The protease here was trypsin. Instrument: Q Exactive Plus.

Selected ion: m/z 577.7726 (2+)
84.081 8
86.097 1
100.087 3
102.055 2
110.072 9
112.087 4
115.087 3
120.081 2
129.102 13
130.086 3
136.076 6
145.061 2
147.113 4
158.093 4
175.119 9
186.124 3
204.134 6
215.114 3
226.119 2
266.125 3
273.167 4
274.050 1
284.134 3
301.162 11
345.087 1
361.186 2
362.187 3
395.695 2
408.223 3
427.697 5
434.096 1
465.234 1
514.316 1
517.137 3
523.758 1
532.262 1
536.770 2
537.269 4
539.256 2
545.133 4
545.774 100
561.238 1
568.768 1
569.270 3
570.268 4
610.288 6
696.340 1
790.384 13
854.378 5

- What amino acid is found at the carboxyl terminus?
  Arginine (R)

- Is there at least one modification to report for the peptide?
  Yes. Modification entry: oxidation on M5.

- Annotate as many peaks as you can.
  175.119: y1, 539.256: y5, 610.288: y6, 854.378: y8, 427.697: y8 2+, 145.061: b2, 301.162: b3, 158.093: y1-NH3, 215.114: y2-NH3, 790.384: y8-CH4SO, 395.695: y8-CH4SO 2+, 284.134: b3-NH3, 696.340: b8-CH4SO, 273.167: a3, 545.774: precursor-CH4SO 2+, 568.768: precursor-H2O 2+, 112.087: imm(R-NH3), 136.076: imm(Y)

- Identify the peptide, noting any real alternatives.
    SGRPM(ox)ASGYGR [99%]

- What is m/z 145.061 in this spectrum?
  The ion b2 gives the peak at m/z 145.061; it corresponds to the first 2 residues (SG), charge 1+.